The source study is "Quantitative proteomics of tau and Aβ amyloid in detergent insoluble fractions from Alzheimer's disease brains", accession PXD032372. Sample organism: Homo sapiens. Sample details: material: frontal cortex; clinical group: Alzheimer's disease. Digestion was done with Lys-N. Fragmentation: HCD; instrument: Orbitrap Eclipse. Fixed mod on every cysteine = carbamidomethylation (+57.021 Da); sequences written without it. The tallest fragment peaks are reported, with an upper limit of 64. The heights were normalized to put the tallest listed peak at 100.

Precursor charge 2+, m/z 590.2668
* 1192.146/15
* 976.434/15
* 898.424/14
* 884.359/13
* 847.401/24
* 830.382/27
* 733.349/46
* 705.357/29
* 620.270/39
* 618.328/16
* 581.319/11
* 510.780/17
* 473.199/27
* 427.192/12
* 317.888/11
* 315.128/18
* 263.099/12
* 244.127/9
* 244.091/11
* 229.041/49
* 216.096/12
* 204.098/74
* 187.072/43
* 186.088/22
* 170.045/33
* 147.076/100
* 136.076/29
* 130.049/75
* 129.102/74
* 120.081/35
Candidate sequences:
  KDNDFINEGQ - 0.50
  KDNDFLNEGQ - 0.50
The sequence fits with Ile and with Leu.
Observed mass: 1178.519 Da
Annotated peaks for the first candidate: 147.08 [y1], 204.10 [y2], 244.13 [b2], 473.20 [b4], 620.27 [b5], 733.35 [b6], 847.40 [b7], 976.43 [b8], 130.05 [y1-NH3], 186.09 [y2-H2O], 187.07 [y2-NH3], 315.13 [y3-H2O], 705.36 [a6], 216.10 [internal NE-CO], 244.09 [internal NE], 120.08 [imm. F]